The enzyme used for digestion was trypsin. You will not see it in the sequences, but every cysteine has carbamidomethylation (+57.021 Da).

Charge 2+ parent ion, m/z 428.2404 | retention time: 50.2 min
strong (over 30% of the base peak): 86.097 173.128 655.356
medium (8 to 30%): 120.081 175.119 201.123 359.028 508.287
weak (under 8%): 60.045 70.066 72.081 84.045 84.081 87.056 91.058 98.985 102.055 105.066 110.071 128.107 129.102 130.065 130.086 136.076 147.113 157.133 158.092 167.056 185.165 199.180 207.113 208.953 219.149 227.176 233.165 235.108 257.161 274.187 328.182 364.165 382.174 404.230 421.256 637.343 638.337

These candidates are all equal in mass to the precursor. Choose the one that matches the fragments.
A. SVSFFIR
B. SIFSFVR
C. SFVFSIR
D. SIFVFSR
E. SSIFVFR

SIFSFVR, labeled B.

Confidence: 0.98
Explained peaks: 173.128 a2, 655.356 y5, 86.097 Imm-L/I, 120.081 Imm-F, 201.123 b2, 508.287 y4, 175.119 y1, 72.081 Imm-V, 421.256 y3, 207.113 internal-FS-28, 235.108 internal-FS, 257.161 y2-17, 364.165 internal-FSF-18, 637.343 y5-18, 60.045 a1, 274.187 y2, 382.174 internal-FSF, 328.182 y5(2+), 404.230 y3-17, 158.092 y1-17